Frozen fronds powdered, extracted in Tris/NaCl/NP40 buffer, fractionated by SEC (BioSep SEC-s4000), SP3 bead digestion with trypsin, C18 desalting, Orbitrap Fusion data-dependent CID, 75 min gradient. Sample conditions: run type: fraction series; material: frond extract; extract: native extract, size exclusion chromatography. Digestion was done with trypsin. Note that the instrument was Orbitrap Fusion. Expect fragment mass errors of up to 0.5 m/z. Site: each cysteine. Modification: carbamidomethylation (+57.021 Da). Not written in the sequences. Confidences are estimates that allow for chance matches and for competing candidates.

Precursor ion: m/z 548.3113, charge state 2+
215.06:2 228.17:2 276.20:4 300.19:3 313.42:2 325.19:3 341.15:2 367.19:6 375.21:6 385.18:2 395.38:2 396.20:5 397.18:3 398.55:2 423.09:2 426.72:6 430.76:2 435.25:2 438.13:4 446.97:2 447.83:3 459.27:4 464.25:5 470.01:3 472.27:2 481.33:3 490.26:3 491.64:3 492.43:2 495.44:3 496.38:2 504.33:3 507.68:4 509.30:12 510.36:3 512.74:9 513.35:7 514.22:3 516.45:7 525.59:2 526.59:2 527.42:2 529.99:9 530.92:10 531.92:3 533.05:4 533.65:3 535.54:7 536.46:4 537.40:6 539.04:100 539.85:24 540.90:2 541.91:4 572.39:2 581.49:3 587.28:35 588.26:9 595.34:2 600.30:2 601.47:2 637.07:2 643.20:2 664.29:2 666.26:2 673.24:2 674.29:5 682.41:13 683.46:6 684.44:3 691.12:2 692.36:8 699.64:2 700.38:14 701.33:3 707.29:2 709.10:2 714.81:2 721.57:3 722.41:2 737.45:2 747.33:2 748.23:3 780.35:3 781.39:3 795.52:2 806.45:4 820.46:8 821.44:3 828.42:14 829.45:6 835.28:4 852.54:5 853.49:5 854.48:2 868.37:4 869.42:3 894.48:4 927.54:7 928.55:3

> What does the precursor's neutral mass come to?
1094.608 Da, the result of (m/z minus 1.00728) times 2.

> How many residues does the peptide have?
It has 10 residues.

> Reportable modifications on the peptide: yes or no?
Negative.

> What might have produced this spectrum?
APVQIPDLSR (0.99)

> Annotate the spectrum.
375.21 = y3; 396.20 = b4; 472.27 = y4-H2O; 490.26 = y4; 509.30 = b5; 510.36 = b5 isotope; 512.74 = y9 2+; 539.04 = precursor-H2O 2+; 587.28 = y5; 588.26 = y5 isotope; 682.41 = y6-H2O; 683.46 = y6-H2O isotope; 700.38 = y6; 701.33 = y6 isotope; 828.42 = y7; 829.45 = y7 isotope; 927.54 = y8; 928.55 = y8 isotope

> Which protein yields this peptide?
Tyrosinase copper-binding domain-containing protein (KP509_05G097300, A0A8T2UP64), residues 31 to 40.

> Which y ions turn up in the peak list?
y3, y4, y5, y6, y7, y8 and y9.

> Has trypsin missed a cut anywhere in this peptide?
No.